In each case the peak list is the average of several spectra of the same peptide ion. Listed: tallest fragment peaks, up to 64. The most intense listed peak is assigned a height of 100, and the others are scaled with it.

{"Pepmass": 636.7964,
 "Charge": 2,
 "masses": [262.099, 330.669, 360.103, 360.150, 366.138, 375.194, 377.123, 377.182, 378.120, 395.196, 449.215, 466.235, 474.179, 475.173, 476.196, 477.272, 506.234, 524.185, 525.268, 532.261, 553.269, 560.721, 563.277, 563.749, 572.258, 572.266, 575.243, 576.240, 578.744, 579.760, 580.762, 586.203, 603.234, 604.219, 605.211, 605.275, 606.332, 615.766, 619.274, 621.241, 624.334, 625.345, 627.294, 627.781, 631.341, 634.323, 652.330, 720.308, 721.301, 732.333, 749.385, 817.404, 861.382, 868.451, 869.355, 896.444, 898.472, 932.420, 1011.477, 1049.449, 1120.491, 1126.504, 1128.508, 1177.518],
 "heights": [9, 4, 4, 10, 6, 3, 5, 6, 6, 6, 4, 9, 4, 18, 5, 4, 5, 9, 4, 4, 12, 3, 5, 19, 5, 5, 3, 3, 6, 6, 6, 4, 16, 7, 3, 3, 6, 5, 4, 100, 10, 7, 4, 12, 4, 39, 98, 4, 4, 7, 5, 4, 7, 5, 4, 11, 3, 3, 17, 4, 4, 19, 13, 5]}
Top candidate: KEHASVPFDDQ
Assignment confidence: confident, 99%
Mods: none | Molecular formula: C55H81N15O20 | Calculated monoisotopic mass: 1271.5782 Da | Explained intensity: 76% | Cleavages seen: 8 of 10 | Stretches of unproven order: K1-H3
Assigned peaks:
262.10: y2
360.10: y3-NH3
360.15: int. PFD
375.19: b7^2+
377.12: y3
377.18: b3-H2O
378.12: int. FDD
395.20: b3
449.22: b4-NH3
466.24: b4
475.17: int. PFDD
506.23: b9^2+
524.19: y4
525.27: a5
553.27: b5
563.75: b10^2+
603.23: y5-H2O
604.22: y5-NH3
621.24: y5
624.33: a6
625.35: a6 iso1
627.78: precursor-H2O^2+
634.32: b6-H2O
652.33: b6
720.31: y6
721.30: y6 iso1
749.39: b7
868.45: a8
896.44: b8
1011.48: b9
1126.50: b10

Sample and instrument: Derived from Zea mays. Acquired with CID fragmentation.